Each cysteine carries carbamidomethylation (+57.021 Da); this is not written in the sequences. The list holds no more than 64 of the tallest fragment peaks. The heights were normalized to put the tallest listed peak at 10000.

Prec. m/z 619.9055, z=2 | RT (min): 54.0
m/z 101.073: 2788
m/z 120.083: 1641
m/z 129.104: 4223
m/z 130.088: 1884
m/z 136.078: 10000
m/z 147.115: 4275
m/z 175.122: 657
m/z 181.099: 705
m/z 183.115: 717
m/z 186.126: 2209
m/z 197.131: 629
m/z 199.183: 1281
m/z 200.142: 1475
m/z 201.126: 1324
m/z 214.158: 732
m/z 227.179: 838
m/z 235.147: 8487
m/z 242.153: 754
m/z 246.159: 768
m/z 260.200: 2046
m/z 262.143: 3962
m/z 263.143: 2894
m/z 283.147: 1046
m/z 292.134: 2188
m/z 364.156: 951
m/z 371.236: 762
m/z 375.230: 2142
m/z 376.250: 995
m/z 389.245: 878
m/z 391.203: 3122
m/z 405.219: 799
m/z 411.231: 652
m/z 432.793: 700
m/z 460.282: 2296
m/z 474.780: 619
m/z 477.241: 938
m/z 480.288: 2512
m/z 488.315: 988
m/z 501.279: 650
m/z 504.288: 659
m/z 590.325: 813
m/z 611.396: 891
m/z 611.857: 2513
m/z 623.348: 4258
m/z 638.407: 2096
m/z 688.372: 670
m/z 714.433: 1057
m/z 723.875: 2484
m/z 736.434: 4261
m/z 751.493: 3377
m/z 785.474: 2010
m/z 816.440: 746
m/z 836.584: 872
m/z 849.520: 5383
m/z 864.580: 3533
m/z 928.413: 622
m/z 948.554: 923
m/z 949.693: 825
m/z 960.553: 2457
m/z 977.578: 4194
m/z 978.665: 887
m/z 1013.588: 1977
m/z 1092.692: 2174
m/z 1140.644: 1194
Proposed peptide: RLPSALLLLDK
Assignment confidence: confident
Close rivals: none
Theoretical neutral mass: 1237.7758 Da
Cleavages seen: 5 of 10
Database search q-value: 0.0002
Protein: Uncharacterized protein (BTBSAS_10172, A0A1D2LE98)
Residues: 41-51
Species: Brochothrix thermosphacta
Fragment annotation: [(129.104, "y1-H2O"), (130.088, "y1-NH3"), (147.115, "y1"), (262.143, "y2"), (375.230, "y3"), (376.250, "b7^2+"), (432.793, "b8^2+"), (488.315, "y4"), (611.396, "p-NH3^2+"), (638.407, "b6"), (751.493, "b7"), (836.584, "a8"), (864.580, "b8"), (1092.692, "b10")]

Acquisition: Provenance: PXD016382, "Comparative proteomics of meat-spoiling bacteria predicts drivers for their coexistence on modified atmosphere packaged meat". Experimental condition: material: bacterial cells; medium: meat simulation medium; time: exponential growth phase. Cleaved with trypsin. For these measurements the instrument was Q Exactive HF-X and fragmentation was done by HCD.